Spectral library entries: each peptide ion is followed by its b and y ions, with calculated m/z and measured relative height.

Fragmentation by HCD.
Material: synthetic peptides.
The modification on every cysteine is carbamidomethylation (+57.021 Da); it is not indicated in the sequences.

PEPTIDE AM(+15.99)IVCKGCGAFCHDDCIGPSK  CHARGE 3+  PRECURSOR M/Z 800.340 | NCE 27
147.113 17 y1;
219.080 65 b2;
331.198 30 y3;
332.164 54 b3;
388.219 41 y4;
431.232 19 b4;
514.727 21 y9^2+;
532.738 6 b10^2+;
591.263 6 b5;
594.742 23 y10^2+;
661.334 23 y6;
668.276 17 y11^2+;
732.306 7 y13^2+;
776.361 20 y7;
812.330 21 b14^2+;
840.832 40 y15^2+;
869.844 20 b15^2+;
891.388 25 y8;
904.879 24 y16^2+;
949.859 20 b16^2+;
984.895 79 y17^2+;
1006.401 13 b17^2+;
1028.447 25 y9;
1034.429 61 y18^2+;
1034.912 100 b18^2+;
1064.469 8 b10;
1090.971 65 y19^2+;
1188.477 13 y10;
1335.546 10 y11;
1406.583 7 y12

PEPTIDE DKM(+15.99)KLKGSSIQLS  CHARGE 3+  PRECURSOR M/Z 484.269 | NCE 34
106.050 55 y1;
219.134 50 y2;
244.129 23 b2;
347.193 2 y3;
380.723 3 b6^2+;
391.165 5 b3;
452.750 5 b8^2+;
496.266 40 b9^2+;
519.260 6 b4;
552.808 100 b10^2+;
616.837 69 b11^2+;
632.344 10 b5;
673.379 5 b12^2+;
760.439 4 b6;
817.460 2 b7;
904.492 2 b8;
991.524 3 b9;
1104.608 4 b10

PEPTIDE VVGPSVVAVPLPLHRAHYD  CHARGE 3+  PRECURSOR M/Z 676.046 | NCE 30
134.045 13 y1;
199.144 44 b2;
256.166 14 b3;
297.108 5 y2;
440.250 11 b5;
504.754 65 y8^2+;
539.319 4 b6;
609.823 100 y10^2+;
659.357 33 y11^2+;
661.305 8 y5;
694.875 49 y12^2+;
709.424 6 b8;
744.410 74 y13^2+;
793.944 16 y14^2+;
798.364 8 y6;
808.493 8 b9;
837.460 21 y15^2+;
885.986 8 y16^2+;
911.448 8 y7;
914.497 58 y17^2+;
964.031 6 y18^2+;
1008.501 42 y8;
1218.638 99 y10;
1317.706 10 y11;
1388.743 11 y12

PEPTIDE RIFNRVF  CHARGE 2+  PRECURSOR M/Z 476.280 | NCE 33
166.086 37 y1;
265.155 10 y2;
270.192 20 b2;
344.206 100 b5^2+;
393.740 18 b6^2+;
417.261 29 b3;
421.256 6 y3;
531.304 30 b4;
535.299 17 y4;
682.367 65 y5;
795.451 48 y6

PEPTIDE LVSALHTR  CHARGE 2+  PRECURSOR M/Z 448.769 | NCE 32
175.119 5 y1;
213.160 13 b2;
263.658 4 y4^2+;
276.167 4 y2;
299.177 3 y5^2+;
300.192 2 b3;
342.693 12 y6^2+;
392.227 5 y7^2+;
413.226 12 y3;
526.310 11 y4;
597.347 9 y5;
684.379 100 y6;
783.447 10 y7

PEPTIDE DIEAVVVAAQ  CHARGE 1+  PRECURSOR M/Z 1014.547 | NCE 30
147.076 12 y1;
218.114 8 y2;
229.118 10 b2;
289.151 5 y3;
358.161 23 b3;
429.198 90 b4;
528.266 100 b5;
627.335 51 b6;
726.403 15 b7;
797.440 8 b8

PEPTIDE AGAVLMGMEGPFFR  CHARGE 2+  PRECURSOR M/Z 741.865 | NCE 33
129.066 7 b2;
175.119 12 y1;
200.103 54 b3;
299.171 42 b4;
322.187 4 y2;
412.255 20 b5;
442.210 1 y7^2+;
543.296 4 b6;
566.309 10 y4;
600.317 3 b7;
623.330 48 y5;
752.373 21 y6;
883.413 15 y7;
940.435 100 y8;
1071.475 73 y9;
1184.559 48 y10;
1283.628 3 y11

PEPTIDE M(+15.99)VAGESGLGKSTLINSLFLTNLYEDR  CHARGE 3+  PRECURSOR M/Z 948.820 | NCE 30
175.119 25 y1;
247.111 50 b2;
290.146 15 y2;
318.148 41 b3;
375.170 5 b4;
419.188 14 y3;
504.212 12 b5;
567.777 1 b12^2+;
582.252 33 y4;
585.793 2 y9^2+;
591.244 7 b6;
624.319 7 b13^2+;
648.266 4 b7;
680.861 6 b14^2+;
695.336 18 y5;
737.882 5 b15^2+;
761.350 11 b8;
781.398 16 b16^2+;
809.379 41 y6;
910.427 92 y7;
946.466 4 b10;
949.997 10 y16^2+;
1014.044 2 y17^2+;
1023.511 69 y8;
1033.498 6 b11;
1042.555 5 y18^2+;
1127.608 6 y20^2+;
1134.546 5 b12;
1170.579 100 y9;
1171.124 5 y21^2+;
1247.630 13 b13;
1264.156 12 y23^2+;
1283.663 20 y10;
1299.674 15 y24^2+;
1360.714 10 b14;
1370.695 18 y11;
1484.738 23 y12;
1597.822 5 y13

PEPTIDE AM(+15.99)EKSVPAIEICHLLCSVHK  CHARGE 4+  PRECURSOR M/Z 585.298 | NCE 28
147.113 11 y1;
219.080 5 b2;
284.172 10 y2;
331.663 1 b6^2+;
348.122 3 b3;
380.189 7 b7^2+;
415.707 8 b8^2+;
470.272 5 y4;
472.250 2 b9^2+;
476.217 4 b4;
497.269 8 y8^2+;
503.595 9 y12^3+;
536.771 2 b10^2+;
559.625 100 y14^3+;
563.249 10 b5;
577.284 19 y9^2+;
593.313 2 b11^2+;
630.303 11 y5;
633.826 32 y10^2+;
662.318 47 b6;
698.347 72 y11^2+;
707.371 6 y18^3+;
743.387 17 y6;
754.889 54 y12^2+;
756.383 11 y19^3+;
790.408 37 y13^2+;
830.408 37 b8;
838.934 42 y14^2+;
856.471 9 y7;
943.492 2 b9;
993.530 7 y8;
1153.561 3 y9

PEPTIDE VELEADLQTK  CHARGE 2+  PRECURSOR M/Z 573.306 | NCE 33
147.113 3 y1;
229.118 100 b2;
248.160 12 y2;
342.202 9 b3;
376.219 13 y3;
459.251 3 y8^2+;
489.303 22 y4;
542.282 4 b5;
604.330 16 y5;
675.367 50 y6;
804.410 41 y7;
917.494 63 y8;
1046.536 12 y9

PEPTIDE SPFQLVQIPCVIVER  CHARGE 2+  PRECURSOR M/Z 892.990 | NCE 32
175.119 11 y1;
185.092 13 b2;
304.162 3 y2;
332.160 12 b3;
403.230 7 y3;
460.219 33 b4;
516.314 7 y4;
573.303 25 b5;
615.382 1 y5;
672.372 12 b6;
775.413 2 y6;
800.430 9 b7;
872.466 100 y7;
913.514 5 b8;
985.550 29 y8;
1113.609 62 y9;
1212.677 49 y10;
1325.761 26 y11;
1453.820 7 y12;
1600.888 5 y13

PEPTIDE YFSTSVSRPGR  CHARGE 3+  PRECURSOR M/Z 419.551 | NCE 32
175.119 5 y1;
286.667 1 y5^2+;
311.139 2 b2;
329.193 8 y3;
336.201 2 y6^2+;
379.717 6 y7^2+;
430.241 12 y8^2+;
473.757 100 y9^2+;
547.291 48 y10^2+;
572.326 2 y5;
758.427 2 y7

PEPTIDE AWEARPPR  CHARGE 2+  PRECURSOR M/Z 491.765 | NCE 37
175.119 49 y1;
258.124 74 b2;
263.166 5 y4^2+;
272.172 8 y2;
298.685 100 y5^2+;
363.206 10 y6^2+;
369.224 85 y3;
387.166 18 b3;
456.246 28 y7^2+;
458.203 5 b4;
525.326 3 y4;
596.363 10 y5;
614.305 36 b5;
725.405 18 y6

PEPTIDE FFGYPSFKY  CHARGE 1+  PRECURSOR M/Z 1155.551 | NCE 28
295.144 7 b2;
310.176 10 y2;
352.166 17 b3;
457.245 7 y3;
515.229 5 b4;
544.277 3 y4;
612.282 2 b5;
641.329 100 y5;
699.314 4 b6;
804.393 8 y6;
846.382 8 b7;
861.414 16 y7;
974.477 8 b8;
1008.483 5 y8